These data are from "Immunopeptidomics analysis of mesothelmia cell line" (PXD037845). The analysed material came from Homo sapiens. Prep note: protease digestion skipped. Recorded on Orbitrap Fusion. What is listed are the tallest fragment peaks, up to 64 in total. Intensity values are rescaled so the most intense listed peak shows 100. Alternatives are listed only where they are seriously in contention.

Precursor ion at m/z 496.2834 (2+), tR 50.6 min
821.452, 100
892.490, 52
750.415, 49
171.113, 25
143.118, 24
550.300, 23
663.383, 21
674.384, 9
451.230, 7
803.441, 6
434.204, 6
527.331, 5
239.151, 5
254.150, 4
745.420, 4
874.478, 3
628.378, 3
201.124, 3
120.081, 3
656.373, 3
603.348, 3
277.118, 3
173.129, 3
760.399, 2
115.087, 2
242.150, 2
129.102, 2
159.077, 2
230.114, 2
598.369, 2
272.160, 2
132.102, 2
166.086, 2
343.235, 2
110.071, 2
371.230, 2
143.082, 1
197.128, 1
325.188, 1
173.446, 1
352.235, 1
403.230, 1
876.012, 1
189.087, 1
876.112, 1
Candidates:
* VAASLVREF (near certain, 99%)
Calculated monoisotopic mass: 990.5498 Da
Share of listed intensity explained: 87%
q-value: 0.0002
Peak annotations:
  821.452 y7
  892.490 y8
  750.415 y6
  171.113 b2
  143.118 a2
  550.300 y4
  663.383 y5
  451.230 y3
  803.441 y7-H2O
  434.204 y3-NH3
  254.150 int. ASL-H2O
  874.478 y8-H2O
  201.124 int. SL
  120.081 immonium F
  277.118 y2-H2O
  173.129 int. SL-CO
  115.087 int. AA-CO
  242.150 b3
  159.077 int. AS
  230.114 int. AAS
  272.160 int. ASL
  166.086 y1
  371.230 int. ASLV
  143.082 int. AA